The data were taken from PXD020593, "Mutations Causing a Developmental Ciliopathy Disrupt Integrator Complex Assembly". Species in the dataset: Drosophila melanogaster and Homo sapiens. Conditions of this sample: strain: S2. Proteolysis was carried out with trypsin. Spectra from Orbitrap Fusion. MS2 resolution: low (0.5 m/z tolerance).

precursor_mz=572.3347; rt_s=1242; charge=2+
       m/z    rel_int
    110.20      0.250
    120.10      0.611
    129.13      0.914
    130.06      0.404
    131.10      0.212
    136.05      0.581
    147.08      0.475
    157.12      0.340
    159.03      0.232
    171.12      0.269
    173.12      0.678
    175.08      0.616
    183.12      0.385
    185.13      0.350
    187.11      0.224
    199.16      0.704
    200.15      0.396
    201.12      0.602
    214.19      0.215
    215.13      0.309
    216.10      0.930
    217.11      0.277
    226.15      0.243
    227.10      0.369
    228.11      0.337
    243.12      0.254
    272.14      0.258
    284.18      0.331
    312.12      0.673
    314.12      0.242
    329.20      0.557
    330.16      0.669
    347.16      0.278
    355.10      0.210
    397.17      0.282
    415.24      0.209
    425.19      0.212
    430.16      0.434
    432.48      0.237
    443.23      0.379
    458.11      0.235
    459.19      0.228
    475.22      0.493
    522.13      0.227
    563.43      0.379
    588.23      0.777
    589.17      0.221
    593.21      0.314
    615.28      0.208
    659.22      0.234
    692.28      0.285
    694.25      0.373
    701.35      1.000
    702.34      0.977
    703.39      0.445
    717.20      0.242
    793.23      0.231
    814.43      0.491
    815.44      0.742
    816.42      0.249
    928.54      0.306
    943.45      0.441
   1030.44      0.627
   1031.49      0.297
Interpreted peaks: 147.08: y1 +K; 347.16: y3 +EA; 475.22: y4 +Q; 588.23: y5 +I; 701.35: y6 +L; 814.43: y7 +I; 943.45: y8 +E; 1030.44: y9 +S; 201.12: b2 +LS; 330.16: b3 +E; 443.23: b4 +I; 458.11: y4-NH3; 312.12: b3-H2O; 425.19: b4-H2O; 173.12: a2; 415.24: a4; 563.43: prec-H2O++; 589.17: y5 isotope; 1031.49: y9 isotope
Rank 1: LSEILIQEAK
Match confidence: 0.99
Calculated mass: 1142.6547 Da; Error: +0.1 ppm; From protein: Sponge, isoform E (spg, Q9VAS8); Taxon: Drosophila melanogaster; Precursor neutral mass: 1142.655 Da